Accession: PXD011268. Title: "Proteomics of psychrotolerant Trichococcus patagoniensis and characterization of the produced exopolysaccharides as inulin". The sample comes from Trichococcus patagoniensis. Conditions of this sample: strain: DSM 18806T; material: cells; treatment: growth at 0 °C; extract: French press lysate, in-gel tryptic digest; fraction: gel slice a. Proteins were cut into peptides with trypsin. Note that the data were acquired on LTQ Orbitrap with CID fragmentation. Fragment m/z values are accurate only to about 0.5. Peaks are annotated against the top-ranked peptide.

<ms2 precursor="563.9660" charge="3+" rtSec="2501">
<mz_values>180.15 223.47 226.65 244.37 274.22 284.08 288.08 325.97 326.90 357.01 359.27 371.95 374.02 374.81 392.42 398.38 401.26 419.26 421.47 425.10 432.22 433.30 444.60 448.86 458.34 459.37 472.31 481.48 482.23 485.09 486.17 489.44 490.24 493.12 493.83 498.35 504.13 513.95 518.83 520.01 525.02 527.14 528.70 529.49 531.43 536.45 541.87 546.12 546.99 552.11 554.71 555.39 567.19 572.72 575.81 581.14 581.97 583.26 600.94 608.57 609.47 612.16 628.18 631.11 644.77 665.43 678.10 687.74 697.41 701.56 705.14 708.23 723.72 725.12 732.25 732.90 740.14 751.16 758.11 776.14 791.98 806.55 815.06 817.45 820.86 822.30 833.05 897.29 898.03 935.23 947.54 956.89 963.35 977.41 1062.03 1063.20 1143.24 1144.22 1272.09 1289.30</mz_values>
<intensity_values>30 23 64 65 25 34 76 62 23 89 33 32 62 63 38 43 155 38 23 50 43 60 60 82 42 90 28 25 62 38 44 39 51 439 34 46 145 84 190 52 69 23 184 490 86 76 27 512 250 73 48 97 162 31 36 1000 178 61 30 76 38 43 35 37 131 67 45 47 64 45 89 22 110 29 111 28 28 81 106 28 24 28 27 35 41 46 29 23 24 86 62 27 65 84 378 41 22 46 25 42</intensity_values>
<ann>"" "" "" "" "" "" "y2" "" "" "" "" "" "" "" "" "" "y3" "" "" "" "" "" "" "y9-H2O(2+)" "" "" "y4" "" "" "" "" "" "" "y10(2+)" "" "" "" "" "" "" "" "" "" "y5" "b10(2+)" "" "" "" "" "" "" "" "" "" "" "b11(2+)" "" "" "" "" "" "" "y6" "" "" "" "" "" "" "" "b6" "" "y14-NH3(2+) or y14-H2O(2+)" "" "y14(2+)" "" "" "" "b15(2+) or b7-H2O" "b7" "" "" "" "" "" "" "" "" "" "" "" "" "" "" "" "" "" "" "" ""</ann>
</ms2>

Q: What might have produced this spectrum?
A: {"LLDYAEAGDNVGALLR": "confident, 99%"}

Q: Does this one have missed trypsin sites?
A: Missed cleavages: none.

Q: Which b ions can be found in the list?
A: b6, b7, b10 and b11.

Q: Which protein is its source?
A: Elongation factor Tu (tuf, A0A2T5IP87), residues 266 to 281.